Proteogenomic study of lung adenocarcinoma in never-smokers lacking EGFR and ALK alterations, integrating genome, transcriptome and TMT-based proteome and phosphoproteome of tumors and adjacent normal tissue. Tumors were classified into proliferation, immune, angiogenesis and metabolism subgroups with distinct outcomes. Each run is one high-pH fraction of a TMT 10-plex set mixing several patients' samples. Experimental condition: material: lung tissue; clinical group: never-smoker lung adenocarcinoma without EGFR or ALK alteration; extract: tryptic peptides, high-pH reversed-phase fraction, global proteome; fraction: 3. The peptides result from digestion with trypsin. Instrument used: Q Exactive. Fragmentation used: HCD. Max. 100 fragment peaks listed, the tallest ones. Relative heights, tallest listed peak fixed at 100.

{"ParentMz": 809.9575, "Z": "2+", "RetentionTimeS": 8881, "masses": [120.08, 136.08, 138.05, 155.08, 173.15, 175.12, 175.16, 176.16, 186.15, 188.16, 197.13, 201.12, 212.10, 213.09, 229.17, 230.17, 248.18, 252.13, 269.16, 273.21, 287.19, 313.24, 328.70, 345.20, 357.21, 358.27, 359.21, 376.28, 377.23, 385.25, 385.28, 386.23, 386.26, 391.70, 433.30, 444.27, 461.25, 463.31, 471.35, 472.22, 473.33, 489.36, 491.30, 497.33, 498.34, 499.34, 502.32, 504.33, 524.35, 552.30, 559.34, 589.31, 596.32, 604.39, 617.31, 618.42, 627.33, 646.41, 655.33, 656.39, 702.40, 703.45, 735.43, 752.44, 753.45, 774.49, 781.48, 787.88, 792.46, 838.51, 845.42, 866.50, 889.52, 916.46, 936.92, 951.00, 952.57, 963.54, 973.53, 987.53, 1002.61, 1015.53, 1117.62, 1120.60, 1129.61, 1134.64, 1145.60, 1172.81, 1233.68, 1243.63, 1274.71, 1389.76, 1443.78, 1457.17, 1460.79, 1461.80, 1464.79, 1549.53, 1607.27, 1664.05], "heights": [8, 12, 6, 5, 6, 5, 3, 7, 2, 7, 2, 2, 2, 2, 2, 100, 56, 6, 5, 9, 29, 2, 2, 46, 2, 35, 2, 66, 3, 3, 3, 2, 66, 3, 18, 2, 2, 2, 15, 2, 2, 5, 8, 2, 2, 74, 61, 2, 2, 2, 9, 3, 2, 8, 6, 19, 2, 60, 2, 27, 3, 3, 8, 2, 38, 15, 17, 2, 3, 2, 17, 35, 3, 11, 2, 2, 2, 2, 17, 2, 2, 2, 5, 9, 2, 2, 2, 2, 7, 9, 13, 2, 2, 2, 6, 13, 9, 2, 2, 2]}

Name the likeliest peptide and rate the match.
[+229.1629]-N[+0.9840]GSQIDAVLDK[+229.1629]
Certainty: confident, 99%
Alternatives: none

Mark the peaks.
[(230.17, "whole tag"), (345.20, "b1+"), (358.27, "y1-H2O+"), (376.28, "y1+"), (461.25, "a3+"), (472.22, "b3-NH3+"), (491.30, "y2+"), (589.31, "a4+"), (604.39, "y3+"), (617.31, "b4+"), (703.45, "y4+"), (774.49, "y5+"), (845.42, "b6+"), (889.52, "y6+"), (916.46, "b7+"), (987.53, "a8+"), (1002.61, "y7+"), (1015.53, "b8+"), (1243.63, "b10+"), (1274.71, "y10+")]

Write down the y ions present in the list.
y1, y2, y3, y4, y5, y6, y7 and y10.

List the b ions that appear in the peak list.
b1, b4, b6, b7, b8 and b10.

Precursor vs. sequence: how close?
Theoretical m/z = 809.9562, thus error = +1.5 ppm.